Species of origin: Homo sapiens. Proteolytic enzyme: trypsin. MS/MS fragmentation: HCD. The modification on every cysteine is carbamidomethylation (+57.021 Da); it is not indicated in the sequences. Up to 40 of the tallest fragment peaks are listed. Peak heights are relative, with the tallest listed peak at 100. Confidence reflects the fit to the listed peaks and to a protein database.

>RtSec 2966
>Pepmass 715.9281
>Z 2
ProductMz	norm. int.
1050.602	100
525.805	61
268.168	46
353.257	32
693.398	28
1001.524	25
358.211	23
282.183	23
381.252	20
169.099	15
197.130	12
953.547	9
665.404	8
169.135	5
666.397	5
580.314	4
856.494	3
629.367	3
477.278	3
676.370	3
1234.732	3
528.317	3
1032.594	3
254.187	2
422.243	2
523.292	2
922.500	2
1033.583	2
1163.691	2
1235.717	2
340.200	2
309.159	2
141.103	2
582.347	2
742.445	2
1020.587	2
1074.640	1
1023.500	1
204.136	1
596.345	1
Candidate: VPAIPPNLTGIPGGK - 0.99
Mods: none | Elemental formula: C66H111N17O18 | Error: +8.6 ppm | Matched intensity: 84% | Protein match: Transducin-like enhancer protein 4 (TLE4, Q04727) | Position in protein: 432-446
Annotated peaks: internal PA-CO (141.10); internal PA (169.10); a2 (169.14); b2 (197.13); y2 (204.14); b3 (268.17); internal PAI (282.18); internal PPN (309.16); y4-H2O (340.20); a4 (353.26); y4 (358.21); b4 (381.25); internal IPPN (422.24); y10^2 (477.28); internal PPNLT (523.29); y11^2 (525.81); y6 (528.32); internal PPNLTG (580.31); y12^2 (582.35); internal PNLTGI (596.35); y7 (629.37); y14^2 (666.40); y8 (742.45); y9 (856.49); y10 (953.55); y11-H2O (1032.59); y11-NH3 (1033.58); y11 (1050.60); y12 (1163.69); y13 (1234.73)